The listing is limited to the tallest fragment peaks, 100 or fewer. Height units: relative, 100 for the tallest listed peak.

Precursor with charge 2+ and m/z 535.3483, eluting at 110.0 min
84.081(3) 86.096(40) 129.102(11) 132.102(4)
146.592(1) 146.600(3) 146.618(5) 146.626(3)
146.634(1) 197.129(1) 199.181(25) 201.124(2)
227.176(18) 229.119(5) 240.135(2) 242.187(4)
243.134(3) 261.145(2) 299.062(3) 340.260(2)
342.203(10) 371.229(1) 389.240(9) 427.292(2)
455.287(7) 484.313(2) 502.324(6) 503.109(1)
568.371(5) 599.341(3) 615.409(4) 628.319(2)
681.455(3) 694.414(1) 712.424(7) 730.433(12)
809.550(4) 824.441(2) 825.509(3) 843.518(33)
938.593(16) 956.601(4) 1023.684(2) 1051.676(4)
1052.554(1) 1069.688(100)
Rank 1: LLLDILKEI, firm, 99%
Modified residues: none | Theoretical neutral mass: 1068.6794 Da | Matched intensity: 88% | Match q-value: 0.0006 | From protein: Condensin-2 complex subunit G2 (NCAPG2, Q86XI2) | Position in protein: 924-932 | Neutral mass: 1068.682 Da | Order not fixed by the main ion series: none
Ions assigned: 132.102 (y1 +I); 261.145 (y2 +E); 389.240 (y3 +K); 502.324 (y4 +L); 615.409 (y5 +I); 730.433 (y6 +D); 843.518 (y7 +L); 956.601 (y8 +L); 227.176 (b2 +LL); 340.260 (b3 +L); 455.287 (b4 +D); 568.371 (b5 +I); 681.455 (b6 +L); 809.550 (b7 +K); 938.593 (b8 +E); 243.134 (y2-H2O); 371.229 (y3-H2O); 484.313 (y4-H2O); 712.424 (y6-H2O); 825.509 (y7-H2O); 199.181 (a2); 427.292 (a4); 1069.688 (prec); 201.124 (internal LD-CO); 229.119 (internal LD); 242.187 (internal LK); 342.203 (internal LLD); 84.081 (Imm-K-NH3); 86.096 (Imm-L/I)

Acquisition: Sample from Homo sapiens. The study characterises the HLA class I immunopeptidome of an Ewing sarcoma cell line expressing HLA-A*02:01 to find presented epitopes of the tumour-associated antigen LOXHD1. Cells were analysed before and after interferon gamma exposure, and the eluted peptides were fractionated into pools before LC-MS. Sample details: run type: fraction series; strain: SK-N-MC expressing HLA-A*02:01; material: cells; health: Ewing sarcoma; treatment: untreated; extract: HLA class I peptides (bb7.2 immunoprecipitation); fraction: 6. The spectra come from peptides that were not subjected to protease digestion. The measurements were made on Orbitrap Fusion.